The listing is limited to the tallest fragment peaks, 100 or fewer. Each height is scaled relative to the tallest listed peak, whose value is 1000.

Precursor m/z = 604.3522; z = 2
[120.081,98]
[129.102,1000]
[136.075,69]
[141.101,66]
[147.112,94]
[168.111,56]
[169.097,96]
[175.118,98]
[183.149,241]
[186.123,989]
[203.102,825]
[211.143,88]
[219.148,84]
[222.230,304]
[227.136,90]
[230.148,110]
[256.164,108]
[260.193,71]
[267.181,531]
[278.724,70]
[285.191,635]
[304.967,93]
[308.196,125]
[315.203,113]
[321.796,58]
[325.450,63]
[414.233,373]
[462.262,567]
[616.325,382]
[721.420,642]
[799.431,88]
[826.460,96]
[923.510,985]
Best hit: GKVPPLPSTKPS
Certainty: 90%
Elemental formula: C55H94N14O16 | Calculated monoisotopic mass: 1206.6972 Da | Mass error: -6.1 ppm | Intensity explained: 66% | Taxon: Mus musculus | Precursor neutral mass: 1206.690 Da
Peak identities:
203.102 y2
616.325 y6
826.460 y8
923.510 y9
462.262 y9++
186.123 b2
285.191 b3
414.233 y4-H2O
168.111 b2-H2O
169.097 b2-NH3
267.181 b3-H2O
183.149 int(PL-CO)
211.143 int(PL)
230.148 int(TK)
308.196 int(PPL)

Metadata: Taxonomy: Mus musculus. Recorded for this sample: material: male germ cells; fraction: fraction 5. The peptides come from proteins digested with trypsin. Instrument = Q Exactive HF; fragmentation = HCD.